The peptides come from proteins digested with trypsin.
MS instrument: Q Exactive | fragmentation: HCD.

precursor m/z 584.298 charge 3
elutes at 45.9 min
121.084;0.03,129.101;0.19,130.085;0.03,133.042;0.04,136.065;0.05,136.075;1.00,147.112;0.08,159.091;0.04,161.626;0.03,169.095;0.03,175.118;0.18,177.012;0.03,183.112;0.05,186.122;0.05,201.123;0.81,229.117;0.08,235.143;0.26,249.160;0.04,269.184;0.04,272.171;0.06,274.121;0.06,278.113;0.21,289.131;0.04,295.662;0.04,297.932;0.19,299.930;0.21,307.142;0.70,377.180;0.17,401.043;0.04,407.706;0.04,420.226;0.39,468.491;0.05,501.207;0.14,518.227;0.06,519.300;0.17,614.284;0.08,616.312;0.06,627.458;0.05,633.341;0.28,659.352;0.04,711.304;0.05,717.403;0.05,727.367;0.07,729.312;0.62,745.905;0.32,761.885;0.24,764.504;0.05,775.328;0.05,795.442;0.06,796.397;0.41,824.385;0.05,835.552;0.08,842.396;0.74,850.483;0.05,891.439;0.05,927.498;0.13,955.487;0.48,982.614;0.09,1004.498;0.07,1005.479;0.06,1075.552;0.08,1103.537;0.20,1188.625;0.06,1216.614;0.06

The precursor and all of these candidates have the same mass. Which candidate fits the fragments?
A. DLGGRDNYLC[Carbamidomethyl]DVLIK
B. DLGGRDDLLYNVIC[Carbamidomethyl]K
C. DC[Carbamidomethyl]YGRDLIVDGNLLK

Option B. Counting the matched b and y ions gives 5 for A, 12 for B and 1 for C.

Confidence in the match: almost certain, 99%
Peak assignments:
147.112  y1
307.142  y2
420.226  y3
519.300  y4
633.341  y5
796.397  y6
761.885  y13++
229.117  b2
614.284  b6
729.312  b7
842.396  b8
955.487  b9
129.101  y1-H2O
130.085  y1-NH3
289.131  y2-H2O
616.312  y5-NH3
711.304  b7-H2O
824.385  b8-H2O
201.123  a2
274.121  int(IC[Carbamidomethyl])
278.113  int(YN)
377.180  int(YNV)
133.042  imm C(cam)
136.075  imm Y